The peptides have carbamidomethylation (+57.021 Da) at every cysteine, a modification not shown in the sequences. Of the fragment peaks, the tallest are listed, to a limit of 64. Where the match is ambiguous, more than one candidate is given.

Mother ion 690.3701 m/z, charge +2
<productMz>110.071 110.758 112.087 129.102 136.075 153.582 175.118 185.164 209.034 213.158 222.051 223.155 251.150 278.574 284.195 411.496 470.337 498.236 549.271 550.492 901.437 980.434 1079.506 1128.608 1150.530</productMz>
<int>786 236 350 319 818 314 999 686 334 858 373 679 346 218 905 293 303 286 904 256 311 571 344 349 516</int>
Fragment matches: [(175.118, "y1 +R"), (549.271, "y5"), (213.158, "b2 +VL"), (284.195, "b3 +A"), (1079.506, "y9-NH3"), (185.164, "a2"), (112.087, "imm. R-NH3"), (136.075, "imm. Y")]
Candidate: VLAVYREPYGGR (good, 90%)
Calculated mass: 1378.7357 Da | Error: -7.3 ppm | Intensity explained: 47% | Source protein: ParB-like N-terminal domain-containing protein (NITMOv2_0036, A0A0K2G6C6) | Taxon: Nitrospira moscoviensis | Precursor neutral mass: 1378.726 Da

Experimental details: Species: Nitrospira moscoviensis. Sample conditions: run type: fraction series; strain: M-1; genome: NZ_CP011801.1; material: cells; medium: NOB mineral salts medium with nitrite; setting: membrane bioreactor, steady state; extract: soluble protein fraction, high pH reversed-phase fractionated; fraction: high pH fraction 4. Proteolysis was carried out with trypsin. These spectra were measured on Q Exactive.